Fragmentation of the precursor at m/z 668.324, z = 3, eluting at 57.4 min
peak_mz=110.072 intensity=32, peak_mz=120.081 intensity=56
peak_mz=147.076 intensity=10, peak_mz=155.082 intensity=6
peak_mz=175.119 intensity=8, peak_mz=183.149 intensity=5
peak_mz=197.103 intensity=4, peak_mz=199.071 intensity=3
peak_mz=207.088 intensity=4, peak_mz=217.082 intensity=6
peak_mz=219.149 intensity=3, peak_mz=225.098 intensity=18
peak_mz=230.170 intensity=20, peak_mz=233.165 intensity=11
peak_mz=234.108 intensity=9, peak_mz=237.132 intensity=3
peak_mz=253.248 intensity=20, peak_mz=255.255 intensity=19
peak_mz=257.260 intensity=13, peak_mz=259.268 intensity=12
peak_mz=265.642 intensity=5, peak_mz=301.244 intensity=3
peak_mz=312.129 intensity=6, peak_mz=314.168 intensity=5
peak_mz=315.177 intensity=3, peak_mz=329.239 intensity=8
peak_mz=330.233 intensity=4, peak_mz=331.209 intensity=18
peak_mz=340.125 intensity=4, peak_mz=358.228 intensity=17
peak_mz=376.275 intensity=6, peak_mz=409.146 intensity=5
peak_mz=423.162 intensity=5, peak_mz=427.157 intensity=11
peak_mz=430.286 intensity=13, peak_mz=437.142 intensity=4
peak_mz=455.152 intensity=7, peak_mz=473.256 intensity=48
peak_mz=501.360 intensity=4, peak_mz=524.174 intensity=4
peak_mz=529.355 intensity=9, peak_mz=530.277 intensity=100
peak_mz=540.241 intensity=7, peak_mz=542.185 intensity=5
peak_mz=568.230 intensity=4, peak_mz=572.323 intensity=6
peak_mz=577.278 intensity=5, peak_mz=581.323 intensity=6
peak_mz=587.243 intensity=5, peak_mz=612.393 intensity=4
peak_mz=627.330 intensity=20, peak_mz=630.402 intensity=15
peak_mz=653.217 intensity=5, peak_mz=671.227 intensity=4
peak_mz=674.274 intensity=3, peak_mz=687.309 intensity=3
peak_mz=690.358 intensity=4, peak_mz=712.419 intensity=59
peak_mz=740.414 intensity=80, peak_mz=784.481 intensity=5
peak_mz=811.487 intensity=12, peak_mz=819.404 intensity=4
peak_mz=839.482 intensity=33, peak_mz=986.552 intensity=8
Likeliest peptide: [+229.1629]-QDGPIVFIDDSHSESQ (0.99)
Chemical formula: C83[13C]4H132N21[15N]O32; Share of listed intensity explained: 69%; From protein: Cupin type-1 domain-containing protein (KIW84_076090, A0A9D4VX01); Taxon: Pisum sativum; Observed mass: 2001.950 Da; Peptide ends: one end was not made by the enzyme; Stretches of unproven order: I8-D10, H12-E14
Matched peaks: 110.072 = imm(H), 120.081 = imm(F), 147.076 = y1+, 155.082 = int. GP, 197.103 = int. SH-CO, 207.088 = int. SH-H2O, 217.082 = y2-NH3+, 225.098 = int. SH, 230.170 = whole tag, 234.108 = y2+, 312.129 = int. SHS, 330.233 = a1+, 340.125 = int. DSH, 358.228 = b1+, 427.157 = int. DSHS, 455.152 = int. DDSH, 473.256 = b2+, 530.277 = b3+, 587.243 = y5+, 627.330 = b4+, 674.274 = y6+, 712.419 = a5+, 740.414 = b5+, 811.487 = a6+, 839.482 = b6+, 986.552 = b7+

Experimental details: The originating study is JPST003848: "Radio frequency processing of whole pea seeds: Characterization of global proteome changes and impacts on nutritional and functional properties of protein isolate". Material from Lathyrus oleraceus subsp. oleraceus was analysed. Sample details: material: seed protein isolate. Peptides were produced with trypsin as the protease. MS used: Q Exactive.